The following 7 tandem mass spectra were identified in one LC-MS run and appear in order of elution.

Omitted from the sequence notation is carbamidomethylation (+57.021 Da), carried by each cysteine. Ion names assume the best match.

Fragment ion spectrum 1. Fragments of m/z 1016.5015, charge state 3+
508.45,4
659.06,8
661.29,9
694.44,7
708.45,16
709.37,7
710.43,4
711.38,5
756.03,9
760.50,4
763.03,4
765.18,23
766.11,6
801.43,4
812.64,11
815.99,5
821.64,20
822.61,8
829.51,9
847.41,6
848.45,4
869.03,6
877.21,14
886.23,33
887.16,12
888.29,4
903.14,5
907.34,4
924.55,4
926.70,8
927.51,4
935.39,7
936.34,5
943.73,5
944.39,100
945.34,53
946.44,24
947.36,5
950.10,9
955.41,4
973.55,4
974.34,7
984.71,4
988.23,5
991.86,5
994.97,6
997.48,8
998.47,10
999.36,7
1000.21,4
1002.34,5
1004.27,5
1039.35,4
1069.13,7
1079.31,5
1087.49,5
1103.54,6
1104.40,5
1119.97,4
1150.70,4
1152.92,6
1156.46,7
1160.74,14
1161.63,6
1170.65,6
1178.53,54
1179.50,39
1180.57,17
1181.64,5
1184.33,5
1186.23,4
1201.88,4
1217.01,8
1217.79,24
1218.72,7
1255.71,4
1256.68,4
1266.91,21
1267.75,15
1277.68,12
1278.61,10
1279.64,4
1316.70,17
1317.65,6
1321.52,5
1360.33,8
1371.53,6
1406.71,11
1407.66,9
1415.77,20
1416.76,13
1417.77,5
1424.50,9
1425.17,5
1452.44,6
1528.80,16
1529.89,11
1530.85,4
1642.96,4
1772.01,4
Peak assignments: 661.29 y5 | 847.41 y6 | 944.39 y7 | 1178.53 y9 | 1277.68 y10 | 1406.71 y11 | 988.23 y16^2+ | 1160.74 y19^2+ | 1217.01 y20^2+ | 1266.91 y21^2+ | 1424.50 y24^2+ | 950.10 y24^3+ | 1316.70 b12 | 1415.77 b13 | 708.45 b13^2+ | 1528.80 b14 | 765.18 b14^2+ | 821.64 b15^2+ | 886.23 b16^2+ | 997.48 y8-18 | 998.47 y8-17 | 756.03 b14-18^2+ | 812.64 b15-18^2+ | 877.21 b16-18^2+ | 926.70 b17-18^2+ | 945.34 y7 isotope | 999.36 y8-17 isotope | 1179.50 y9 isotope | 1278.61 y10 isotope | 1317.65 b12 isotope | 1407.66 y11 isotope | 1416.76 b13 isotope | 1529.89 b14 isotope
Top hit: TVESVVLDETKDVLLEVYAPWCGHCK (firm)

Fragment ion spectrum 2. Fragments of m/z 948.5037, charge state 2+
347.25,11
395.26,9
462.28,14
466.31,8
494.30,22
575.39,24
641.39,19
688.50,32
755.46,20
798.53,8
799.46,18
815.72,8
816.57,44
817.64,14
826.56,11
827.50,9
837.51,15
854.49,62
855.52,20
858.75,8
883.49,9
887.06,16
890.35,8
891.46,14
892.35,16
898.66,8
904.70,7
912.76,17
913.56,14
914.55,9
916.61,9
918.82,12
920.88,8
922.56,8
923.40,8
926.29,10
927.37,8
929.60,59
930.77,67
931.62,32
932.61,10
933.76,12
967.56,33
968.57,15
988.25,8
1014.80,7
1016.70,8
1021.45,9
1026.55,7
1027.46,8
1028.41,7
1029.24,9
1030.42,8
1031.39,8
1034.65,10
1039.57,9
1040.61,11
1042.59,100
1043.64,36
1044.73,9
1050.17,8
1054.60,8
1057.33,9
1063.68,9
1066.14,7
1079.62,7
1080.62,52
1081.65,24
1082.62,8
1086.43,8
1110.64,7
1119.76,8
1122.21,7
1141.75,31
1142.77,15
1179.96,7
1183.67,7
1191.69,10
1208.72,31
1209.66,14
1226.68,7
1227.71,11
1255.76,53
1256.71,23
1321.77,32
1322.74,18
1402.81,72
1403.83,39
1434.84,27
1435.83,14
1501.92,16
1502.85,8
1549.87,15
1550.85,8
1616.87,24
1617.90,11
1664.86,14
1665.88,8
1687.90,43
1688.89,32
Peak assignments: 347.25 y3 | 462.28 y4 | 575.39 y5 | 688.50 y6 | 816.57 y7 | 929.60 y8 | 1042.59 y9 | 1141.75 y10 | 1255.76 y11 | 1402.81 y12 | 1501.92 y13 | 1616.87 y14 | 1687.90 y15 | 395.26 b4 | 494.30 b5 | 641.39 b6 | 755.46 b7 | 854.49 b8 | 967.56 b9 | 1080.62 b10 | 1208.72 b11 | 1321.77 b12 | 1434.84 b13 | 1549.87 b14 | 1664.86 b15 | 798.53 y7-18 | 799.46 y7-17 | 837.51 b8-17 | 1063.68 b10-17 | 1191.69 b11-17 | 466.31 a5 | 817.64 y7 isotope | 855.52 b8 isotope | 968.57 b9 isotope | 1043.64 y9 isotope | 1081.65 b10 isotope | 1142.77 y10 isotope | 1209.66 b11 isotope | 1256.71 y11 isotope | 1322.74 b12 isotope | 1403.83 y12 isotope | 1435.83 b13 isotope | 1502.85 y13 isotope | 1550.85 b14 isotope | 1617.90 y14 isotope | 1665.88 b15 isotope | 1688.89 y15 isotope
Top hit: AHADVFNVLLQILDDGR (firm)

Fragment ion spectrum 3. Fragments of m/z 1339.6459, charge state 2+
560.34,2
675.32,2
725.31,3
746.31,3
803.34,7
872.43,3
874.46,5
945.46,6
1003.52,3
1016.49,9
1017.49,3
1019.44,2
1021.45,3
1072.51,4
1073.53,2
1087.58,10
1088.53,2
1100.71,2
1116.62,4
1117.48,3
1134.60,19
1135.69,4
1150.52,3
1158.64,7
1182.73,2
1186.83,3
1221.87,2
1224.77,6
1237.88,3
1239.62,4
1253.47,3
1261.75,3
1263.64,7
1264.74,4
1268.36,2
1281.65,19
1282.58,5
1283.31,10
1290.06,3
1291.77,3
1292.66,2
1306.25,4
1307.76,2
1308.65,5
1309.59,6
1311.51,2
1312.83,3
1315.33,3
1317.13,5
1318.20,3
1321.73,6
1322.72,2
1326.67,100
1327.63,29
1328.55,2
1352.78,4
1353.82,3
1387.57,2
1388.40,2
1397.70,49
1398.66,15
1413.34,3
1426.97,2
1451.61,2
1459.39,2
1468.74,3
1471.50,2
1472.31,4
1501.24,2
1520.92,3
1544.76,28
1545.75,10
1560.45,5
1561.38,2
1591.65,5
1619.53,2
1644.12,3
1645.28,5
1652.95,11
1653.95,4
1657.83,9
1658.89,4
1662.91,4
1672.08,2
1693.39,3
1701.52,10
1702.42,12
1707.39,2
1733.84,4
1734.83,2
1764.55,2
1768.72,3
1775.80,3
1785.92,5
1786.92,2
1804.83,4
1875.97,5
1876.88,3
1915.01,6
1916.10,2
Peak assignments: 560.34 y7 | 675.32 y8 | 803.34 y10 | 874.46 y11 | 945.46 y12 | 1016.49 y13 | 1087.58 y14 | 1158.64 y15 | 1326.67 y17 | 1397.70 y18 | 1544.76 y19 | 1657.83 y20 | 1785.92 y21 | 1021.45 b8 | 1134.60 b9 | 1281.65 b10 | 1352.78 b11 | 1662.91 b15 | 1733.84 b16 | 1804.83 b17 | 1875.97 b18 | 1308.65 y17-18 | 1309.59 y17-17 | 1003.52 b8-18 | 1116.62 b9-18 | 1263.64 b10-18 | 1017.49 y13 isotope | 1088.53 y14 isotope | 1135.69 b9 isotope | 1282.58 b10 isotope | 1327.63 y17 isotope | 1353.82 b11 isotope | 1398.66 y18 isotope | 1545.75 y19 isotope | 1658.89 y20 isotope | 1734.83 b16 isotope | 1876.88 b18 isotope
Top hit: DYISWVEQLFAPAAAAAAGADNGGGAGK (firm)

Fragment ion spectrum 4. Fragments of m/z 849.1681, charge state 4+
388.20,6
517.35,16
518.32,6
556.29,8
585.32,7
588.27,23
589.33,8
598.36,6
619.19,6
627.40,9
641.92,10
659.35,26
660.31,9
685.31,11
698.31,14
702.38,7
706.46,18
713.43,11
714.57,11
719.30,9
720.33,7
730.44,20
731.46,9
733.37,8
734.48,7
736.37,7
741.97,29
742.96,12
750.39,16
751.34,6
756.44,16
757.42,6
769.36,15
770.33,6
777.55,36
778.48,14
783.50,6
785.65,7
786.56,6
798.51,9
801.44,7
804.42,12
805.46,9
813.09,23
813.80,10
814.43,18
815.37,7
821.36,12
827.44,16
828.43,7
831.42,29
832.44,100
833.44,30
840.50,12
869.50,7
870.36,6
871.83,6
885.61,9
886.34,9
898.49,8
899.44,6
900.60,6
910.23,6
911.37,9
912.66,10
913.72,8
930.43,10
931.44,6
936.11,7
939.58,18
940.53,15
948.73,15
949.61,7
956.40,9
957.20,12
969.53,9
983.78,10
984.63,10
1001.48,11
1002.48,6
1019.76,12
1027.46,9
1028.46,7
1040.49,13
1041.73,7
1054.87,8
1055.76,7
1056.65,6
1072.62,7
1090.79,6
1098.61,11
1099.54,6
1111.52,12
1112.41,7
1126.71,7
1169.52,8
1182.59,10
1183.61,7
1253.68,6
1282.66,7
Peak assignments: 388.20 y4 | 517.35 y5 | 588.27 y6 | 659.35 y7 | 730.44 y8 | 801.44 y9 | 930.43 y10 | 1001.48 y11 | 1072.62 y12 | 885.61 y21^2+ | 685.31 b8 | 756.44 b9 | 827.44 b10 | 1027.46 b12 | 1098.61 b13 | 1169.52 b14 | 1282.66 b15 | 777.55 b18^2+ | 948.73 b22^2+ | 1019.76 b24^2+ | 713.43 y8-17 | 783.50 y9-18 | 956.40 b11 or y23^2+ | 518.32 y5 isotope | 589.33 y6 isotope | 660.31 y7 isotope | 731.46 y8 isotope | 757.42 b9 isotope | 828.43 b10 isotope | 931.44 y10 isotope | 1002.48 y11 isotope | 1099.54 b13 isotope
Top hit: EAAAAEAAAAEAAALEAAAAEAAAAAAAAAEAAAAEAAAR (firm)

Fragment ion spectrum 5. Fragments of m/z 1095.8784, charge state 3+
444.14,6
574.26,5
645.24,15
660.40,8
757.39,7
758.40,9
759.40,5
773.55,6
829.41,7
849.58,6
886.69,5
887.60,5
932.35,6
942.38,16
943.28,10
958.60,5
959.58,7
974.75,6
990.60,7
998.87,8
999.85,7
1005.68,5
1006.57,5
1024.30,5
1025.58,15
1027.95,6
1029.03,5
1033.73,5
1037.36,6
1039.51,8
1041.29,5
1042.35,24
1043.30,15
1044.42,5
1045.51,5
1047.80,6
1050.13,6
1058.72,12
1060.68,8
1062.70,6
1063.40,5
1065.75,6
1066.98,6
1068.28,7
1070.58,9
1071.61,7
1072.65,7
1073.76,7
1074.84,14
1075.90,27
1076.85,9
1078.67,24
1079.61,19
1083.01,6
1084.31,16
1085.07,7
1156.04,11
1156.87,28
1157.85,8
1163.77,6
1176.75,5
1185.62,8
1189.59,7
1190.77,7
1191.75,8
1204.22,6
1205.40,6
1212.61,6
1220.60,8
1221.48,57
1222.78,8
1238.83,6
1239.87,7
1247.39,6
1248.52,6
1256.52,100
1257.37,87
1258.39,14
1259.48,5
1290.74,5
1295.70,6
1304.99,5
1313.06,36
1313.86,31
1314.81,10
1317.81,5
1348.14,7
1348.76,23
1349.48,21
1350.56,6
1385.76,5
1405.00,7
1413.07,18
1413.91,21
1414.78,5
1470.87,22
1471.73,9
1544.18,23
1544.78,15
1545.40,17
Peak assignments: 660.40 y5 | 773.55 y6 | 886.69 y7 | 1074.84 y9 | 1189.59 y10 | 1317.81 y11 | 1042.35 y18^2+ | 1156.04 y20^2+ | 1220.60 y21^2+ | 1256.52 y22^2+ | 1313.06 y23^2+ | 1413.07 y25^2+ | 1544.18 y27^2+ | 574.26 b5-17 | 645.24 b6-17 | 757.39 b7-18 | 758.40 b7-17 | 829.41 b8-17 | 1070.58 b10-18 | 942.38 y16^2+ or y25^3+ | 759.40 b7-17 isotope | 1071.61 b10-18 isotope
Top hit: QAFDEAIAELDSLGEESYKDSTLIMQLLR (firm)

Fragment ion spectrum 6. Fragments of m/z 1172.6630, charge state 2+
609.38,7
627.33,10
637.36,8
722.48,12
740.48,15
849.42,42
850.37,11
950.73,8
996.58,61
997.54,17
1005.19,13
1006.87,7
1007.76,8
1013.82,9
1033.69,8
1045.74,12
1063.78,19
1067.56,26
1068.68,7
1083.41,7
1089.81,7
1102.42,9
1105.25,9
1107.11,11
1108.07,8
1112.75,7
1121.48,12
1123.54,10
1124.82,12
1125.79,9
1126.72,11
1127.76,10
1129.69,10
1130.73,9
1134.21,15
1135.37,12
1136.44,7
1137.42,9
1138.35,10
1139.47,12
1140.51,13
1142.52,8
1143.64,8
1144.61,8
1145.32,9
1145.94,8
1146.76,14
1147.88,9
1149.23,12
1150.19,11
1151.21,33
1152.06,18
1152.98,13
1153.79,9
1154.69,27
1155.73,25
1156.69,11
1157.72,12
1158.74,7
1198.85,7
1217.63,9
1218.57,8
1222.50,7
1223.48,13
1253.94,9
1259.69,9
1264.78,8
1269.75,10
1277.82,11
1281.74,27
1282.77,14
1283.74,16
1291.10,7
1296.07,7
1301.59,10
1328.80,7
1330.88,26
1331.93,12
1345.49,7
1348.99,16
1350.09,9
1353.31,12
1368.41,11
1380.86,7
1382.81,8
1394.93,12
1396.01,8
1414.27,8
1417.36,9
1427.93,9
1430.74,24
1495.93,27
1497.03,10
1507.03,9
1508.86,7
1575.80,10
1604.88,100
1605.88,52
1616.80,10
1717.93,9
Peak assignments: 637.36 y5 | 849.42 y7 | 996.58 y8 | 1067.56 y9 | 1281.74 y11 | 1604.88 y14 | 1717.93 y15 | 627.33 b6 | 740.48 b7 | 950.73 b9 | 1063.78 b10 | 1277.82 b12 | 1348.99 b13 | 1495.93 b14 | 609.38 b6-18 | 722.48 b7-18 | 1045.74 b10-18 | 1330.88 b13-18 | 850.37 y7 isotope | 997.54 y8 isotope | 1068.68 y9 isotope | 1282.77 y11 isotope | 1331.93 b13-18 isotope | 1350.09 b13 isotope | 1497.03 b14 isotope | 1605.88 y14 isotope
Top hit: TLVAELIPLLITAFPDLDAYR (good)

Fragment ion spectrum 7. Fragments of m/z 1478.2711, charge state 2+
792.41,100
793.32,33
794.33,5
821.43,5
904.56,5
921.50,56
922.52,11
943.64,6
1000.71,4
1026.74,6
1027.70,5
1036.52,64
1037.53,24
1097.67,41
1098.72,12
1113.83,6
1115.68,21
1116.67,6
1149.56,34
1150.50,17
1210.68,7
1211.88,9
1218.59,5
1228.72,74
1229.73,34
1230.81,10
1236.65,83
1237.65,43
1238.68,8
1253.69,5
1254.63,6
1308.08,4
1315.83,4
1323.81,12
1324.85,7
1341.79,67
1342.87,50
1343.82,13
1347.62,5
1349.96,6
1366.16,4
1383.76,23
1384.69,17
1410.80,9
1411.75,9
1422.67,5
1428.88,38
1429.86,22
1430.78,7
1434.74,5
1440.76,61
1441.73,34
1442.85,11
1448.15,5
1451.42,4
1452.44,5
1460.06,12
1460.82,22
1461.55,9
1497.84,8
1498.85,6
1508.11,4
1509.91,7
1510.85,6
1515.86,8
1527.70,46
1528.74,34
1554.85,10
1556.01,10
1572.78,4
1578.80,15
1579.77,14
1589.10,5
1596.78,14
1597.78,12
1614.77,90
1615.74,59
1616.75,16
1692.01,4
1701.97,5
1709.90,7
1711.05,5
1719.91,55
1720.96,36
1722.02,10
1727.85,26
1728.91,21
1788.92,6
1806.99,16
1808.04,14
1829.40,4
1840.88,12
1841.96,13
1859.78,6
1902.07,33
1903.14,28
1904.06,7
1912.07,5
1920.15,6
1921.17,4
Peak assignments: 792.41 y7 | 921.50 y8 | 1036.52 y9 | 1149.56 y10 | 1236.65 y11 | 1383.76 y12 | 1440.76 y13 | 1527.70 y14 | 1614.77 y15 | 1727.85 y16 | 1840.88 y17 | 1912.07 y18 | 943.64 b8 | 1115.68 b10 | 1228.72 b11 | 1341.79 b12 | 1428.88 b13 | 1515.86 b14 | 1572.78 b15 | 1719.91 b16 | 1806.99 b17 | 1920.15 b18 | 1218.59 y11-18 | 1422.67 y13-18 | 1596.78 y15-18 | 1709.90 y16-18 | 1026.74 b9-18 | 1097.67 b10-18 | 1210.68 b11-18 | 1323.81 b12-18 | 1410.80 b13-18 | 1497.84 b14-18 | 1554.85 b15-18 | 1701.97 b16-18 | 1788.92 b17-18 | 1902.07 b18-18 | 1692.01 a16 | 793.32 y7 isotope | 922.52 y8 isotope | 1037.53 y9 isotope | 1098.72 b10-18 isotope | 1116.67 b10 isotope | 1150.50 y10 isotope | 1229.73 b11 isotope | 1237.65 y11 isotope | 1324.85 b12-18 isotope | 1342.87 b12 isotope | 1384.69 y12 isotope | 1411.75 b13-18 isotope | 1429.86 b13 isotope | 1441.73 y13 isotope | 1498.85 b14-18 isotope | 1528.74 y14 isotope | 1556.01 b15-18 isotope | 1615.74 y15 isotope | 1711.05 y16-18 isotope | 1720.96 b16 isotope | 1728.91 y16 isotope | 1808.04 b17 isotope | 1841.96 y17 isotope | 1903.14 b18-18 isotope | 1921.17 b18 isotope
Top hit: DLVLLLFETALLSSGFSLDEPNTFASR (firm)

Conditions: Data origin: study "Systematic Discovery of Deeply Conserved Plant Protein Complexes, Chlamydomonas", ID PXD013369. Derived from Chlamydomonas reinhardtii. Experimental condition: run type: fraction series; material: whole cells; fraction: 50. Digestion protease: trypsin. The technique used to fragment the peptides was CID. Fragments were measured at unit resolution, so match them within 0.5 m/z.